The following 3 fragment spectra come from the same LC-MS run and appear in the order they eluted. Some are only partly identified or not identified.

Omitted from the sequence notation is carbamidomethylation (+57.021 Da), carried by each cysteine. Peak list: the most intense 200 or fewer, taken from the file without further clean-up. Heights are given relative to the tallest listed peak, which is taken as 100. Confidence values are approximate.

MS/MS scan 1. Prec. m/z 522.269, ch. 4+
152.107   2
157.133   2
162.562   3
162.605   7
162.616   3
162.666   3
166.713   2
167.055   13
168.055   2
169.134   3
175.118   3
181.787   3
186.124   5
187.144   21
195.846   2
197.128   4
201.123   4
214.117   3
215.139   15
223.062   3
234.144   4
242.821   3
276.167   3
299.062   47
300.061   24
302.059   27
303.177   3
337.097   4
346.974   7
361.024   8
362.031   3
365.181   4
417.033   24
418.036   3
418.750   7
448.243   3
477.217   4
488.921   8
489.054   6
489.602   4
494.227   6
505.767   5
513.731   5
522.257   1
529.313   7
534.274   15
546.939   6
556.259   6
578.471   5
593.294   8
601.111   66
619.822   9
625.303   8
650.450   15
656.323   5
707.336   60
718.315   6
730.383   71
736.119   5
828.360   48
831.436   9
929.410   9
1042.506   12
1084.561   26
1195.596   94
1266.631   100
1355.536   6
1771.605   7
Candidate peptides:
1. KLHHHELN(+0.98)GQAINVEMSK: 95%
Modified residues: deamidation on N8 | Cleavages seen: 10 of 17 | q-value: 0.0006 | Protein: RNA-binding protein 14 (LOC113105742, A0A6P6PMF7)
Annotation: b11 at 1266.631; b10 at 1195.596; y6 at 707.336; b9^2 at 534.274; b11-17^2 at 625.303; y5 at 593.294; y4 at 494.227; b8^2 at 505.767; y2 at 234.144; y3 at 365.181; b7^2 at 448.243

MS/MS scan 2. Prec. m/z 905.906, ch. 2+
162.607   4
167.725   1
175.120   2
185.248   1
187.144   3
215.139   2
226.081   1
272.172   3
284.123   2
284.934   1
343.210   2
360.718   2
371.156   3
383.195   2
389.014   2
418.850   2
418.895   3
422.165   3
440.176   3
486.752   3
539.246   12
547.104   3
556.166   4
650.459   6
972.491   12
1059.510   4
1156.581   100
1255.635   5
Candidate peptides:
1. S(+79.97)SSVDVPSPGGMSTVAPR: 35%
2. SSS(+79.97)VDVPSPGGMSTVAPR: 30%
3. SS(+79.97)SVDVPSPGGMSTVAPR: 25%
Protein: Regulating synaptic membrane exocytosis protein 3-like (LOC113090796, A0A6P6NU97)
Annotation under the best match: y12 at 1156.581; y10 at 972.491; y13 at 1255.635; b5 at 556.166; y10^2 at 486.752; y2 at 272.172; y3 at 343.210; y1 at 175.120

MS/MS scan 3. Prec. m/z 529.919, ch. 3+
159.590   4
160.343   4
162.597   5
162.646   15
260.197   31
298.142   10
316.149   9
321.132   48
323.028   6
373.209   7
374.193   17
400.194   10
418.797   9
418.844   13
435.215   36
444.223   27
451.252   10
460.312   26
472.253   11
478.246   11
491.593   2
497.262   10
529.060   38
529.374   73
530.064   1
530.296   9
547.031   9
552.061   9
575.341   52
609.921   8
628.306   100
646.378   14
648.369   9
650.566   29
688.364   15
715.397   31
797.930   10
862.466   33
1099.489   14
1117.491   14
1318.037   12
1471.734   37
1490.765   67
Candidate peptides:
1. GGERLDFS(+79.97)ADSLLK: 99%
Modified residues: phosphorylation on S8 | Cleavages seen: 6 of 13 | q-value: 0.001 | Protein: Glial fibrillary acidic protein (LOC113047237, A0A6P6JXJ1) | Termini: one end was not made by the enzyme
Annotation: b6 at 628.306; y5 at 575.341; y8-98 at 862.466; y7-98 at 715.397; y2 at 260.197; y4 at 460.312; y12-98^2 at 688.364; b11-98 at 1117.491; y6 at 646.378; parent-98^3 at 497.262; b4 at 400.194; internal-DSL-18 at 298.142; internal-DSL at 316.149

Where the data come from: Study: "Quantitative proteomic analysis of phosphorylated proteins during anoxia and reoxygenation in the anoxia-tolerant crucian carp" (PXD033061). Source species: Carassius carassius. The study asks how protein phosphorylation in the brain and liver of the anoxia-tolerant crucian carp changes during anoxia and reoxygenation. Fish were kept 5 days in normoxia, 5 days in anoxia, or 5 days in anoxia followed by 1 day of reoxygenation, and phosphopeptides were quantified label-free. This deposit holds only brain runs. The proteins were cleaved with trypsin. Spectrometer: Q Exactive.